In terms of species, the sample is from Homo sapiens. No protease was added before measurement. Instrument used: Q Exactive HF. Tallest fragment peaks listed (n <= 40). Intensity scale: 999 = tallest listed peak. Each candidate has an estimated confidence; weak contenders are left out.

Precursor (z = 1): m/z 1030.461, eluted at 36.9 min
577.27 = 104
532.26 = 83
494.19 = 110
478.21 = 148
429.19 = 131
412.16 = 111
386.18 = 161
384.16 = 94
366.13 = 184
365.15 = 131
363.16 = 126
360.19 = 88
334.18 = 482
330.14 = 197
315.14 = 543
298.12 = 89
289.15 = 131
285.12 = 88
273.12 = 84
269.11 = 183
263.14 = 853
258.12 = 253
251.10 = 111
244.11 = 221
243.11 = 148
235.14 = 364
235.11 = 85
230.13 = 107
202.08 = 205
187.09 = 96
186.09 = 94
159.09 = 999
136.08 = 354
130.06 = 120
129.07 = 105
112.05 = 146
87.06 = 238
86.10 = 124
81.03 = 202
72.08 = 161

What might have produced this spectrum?
VYAWGANSY
Estimated probability: 99%

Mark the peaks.
72.08 -> imm V, 87.06 -> imm N, 129.07 -> int. GA, 136.08 -> imm Y, 159.09 -> imm W, 186.09 -> int. AN, 202.08 -> int. NS, 230.13 -> int. AW-CO, 235.11 -> int. YA, 235.14 -> a2, 243.11 -> int. GAN, 244.11 -> int. WG, 251.10 -> y2-H2O, 258.12 -> int. AW, 263.14 -> b2, 269.11 -> y2, 273.12 -> int. ANS, 315.14 -> int. AWG, 330.14 -> int. GANS, 334.18 -> b3, 365.15 -> y3-H2O, 429.19 -> int. WGAN, 478.21 -> int. YAWG, 494.19 -> y5-NH3, 577.27 -> b5